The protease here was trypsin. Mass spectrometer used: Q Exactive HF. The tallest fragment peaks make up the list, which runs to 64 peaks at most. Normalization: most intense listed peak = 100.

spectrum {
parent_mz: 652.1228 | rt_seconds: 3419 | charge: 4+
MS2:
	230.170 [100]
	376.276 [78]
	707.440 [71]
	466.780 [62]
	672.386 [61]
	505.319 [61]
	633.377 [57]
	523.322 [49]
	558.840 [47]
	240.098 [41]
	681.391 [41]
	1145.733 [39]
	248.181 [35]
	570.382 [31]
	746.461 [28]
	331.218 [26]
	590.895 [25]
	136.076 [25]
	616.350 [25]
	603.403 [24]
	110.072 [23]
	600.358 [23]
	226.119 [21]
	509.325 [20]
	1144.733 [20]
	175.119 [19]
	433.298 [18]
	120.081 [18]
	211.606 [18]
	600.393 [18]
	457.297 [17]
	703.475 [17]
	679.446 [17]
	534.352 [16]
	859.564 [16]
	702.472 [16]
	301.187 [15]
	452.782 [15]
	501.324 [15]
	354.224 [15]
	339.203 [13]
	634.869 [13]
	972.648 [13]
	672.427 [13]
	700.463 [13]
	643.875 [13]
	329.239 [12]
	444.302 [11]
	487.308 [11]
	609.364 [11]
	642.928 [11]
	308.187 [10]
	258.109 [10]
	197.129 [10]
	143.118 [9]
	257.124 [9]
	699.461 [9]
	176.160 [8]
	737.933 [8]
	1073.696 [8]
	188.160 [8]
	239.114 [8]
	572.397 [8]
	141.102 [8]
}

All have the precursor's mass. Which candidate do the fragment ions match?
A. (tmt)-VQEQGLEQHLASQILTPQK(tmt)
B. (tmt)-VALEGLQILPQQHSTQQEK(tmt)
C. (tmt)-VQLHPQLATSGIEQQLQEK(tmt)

(tmt)-VQLHPQLATSGIEQQLQEK(tmt), labeled C. How many b and y ions match? 3 for A, 4 for B and 15 for C.

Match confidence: firm, 99%
Peak labels:
110.072,H immonium
226.119,int. PQ
230.170,cleaved tag
240.098,int. EQ-H2O
257.124,int. QQ
258.109,int. EQ
308.187,y3-H2O++
329.239,b1+
339.203,int. PQL
354.224,b4++
376.276,y1+
457.297,b2+
466.780,b6++
487.308,y2-H2O+
505.319,y2+
523.322,b7++
558.840,b8++
570.382,b3+
600.358,b9-H2O++
609.364,b9++
616.350,y3-NH3+
633.377,y3+
643.875,b10-H2O++
672.386,b11-H2O++
679.446,a4+
681.391,b11++
707.440,b4+
737.933,b12++
746.461,y4+
Probable co-eluting peptide: (tmt)-TLGVVGLGK(tmt) (2+), giving y2+ 433.298, b2+ 444.302, b3+ 501.324, b4+ 600.393, y4+ 603.403, b5+ 699.461, y5+ 702.472